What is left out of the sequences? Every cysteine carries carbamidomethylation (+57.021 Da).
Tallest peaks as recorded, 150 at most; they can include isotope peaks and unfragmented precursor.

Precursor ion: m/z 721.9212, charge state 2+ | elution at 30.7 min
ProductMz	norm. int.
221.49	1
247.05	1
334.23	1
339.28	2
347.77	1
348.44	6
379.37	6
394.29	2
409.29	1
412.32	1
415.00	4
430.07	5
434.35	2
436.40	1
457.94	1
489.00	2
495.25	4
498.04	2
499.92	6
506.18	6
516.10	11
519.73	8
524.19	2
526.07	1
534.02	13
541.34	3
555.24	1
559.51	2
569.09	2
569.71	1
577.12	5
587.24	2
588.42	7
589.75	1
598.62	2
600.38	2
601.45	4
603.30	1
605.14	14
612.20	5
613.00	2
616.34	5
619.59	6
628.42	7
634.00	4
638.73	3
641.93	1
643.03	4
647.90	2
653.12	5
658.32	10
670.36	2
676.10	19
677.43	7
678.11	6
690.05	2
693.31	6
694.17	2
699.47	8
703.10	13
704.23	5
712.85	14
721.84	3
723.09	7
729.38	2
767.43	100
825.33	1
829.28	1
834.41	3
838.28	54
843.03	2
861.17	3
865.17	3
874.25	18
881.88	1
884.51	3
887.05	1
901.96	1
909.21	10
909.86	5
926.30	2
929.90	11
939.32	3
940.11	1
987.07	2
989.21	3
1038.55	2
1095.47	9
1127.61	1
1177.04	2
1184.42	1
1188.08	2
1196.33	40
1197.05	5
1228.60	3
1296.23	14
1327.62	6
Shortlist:
1. FVTGEAAPTPLIVK [99%]
Modified residues: none | Molecular formula: C68H111N15O19 | Theoretical neutral mass: 1441.8181 Da | Precursor error: +6.8 ppm | Explained intensity: 56% | Bond coverage: 8 of 13 | Organism: Trichococcus patagoniensis | Precursor neutral mass: 1441.828 Da
Fragment ions: a5 at 506.18; b5-H2O at 516.10; y10 2+ at 519.73; b5 at 534.02; a6 at 577.12; b6 at 605.14; b7-H2O at 658.32; y6 at 670.36; b7 at 676.10; parent-H2O 2+ at 712.85; y7 at 767.43; y8 at 838.28; b9 at 874.25; y9 at 909.21; y10 at 1038.55; y11 at 1095.47; y12 at 1196.33

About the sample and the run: Sampled organism(s): Trichococcus patagoniensis. The sample was digested using trypsin. Instrument and fragmentation method: LTQ Orbitrap, CID. Low-resolution MS/MS; allow 0.5 m/z on fragment masses.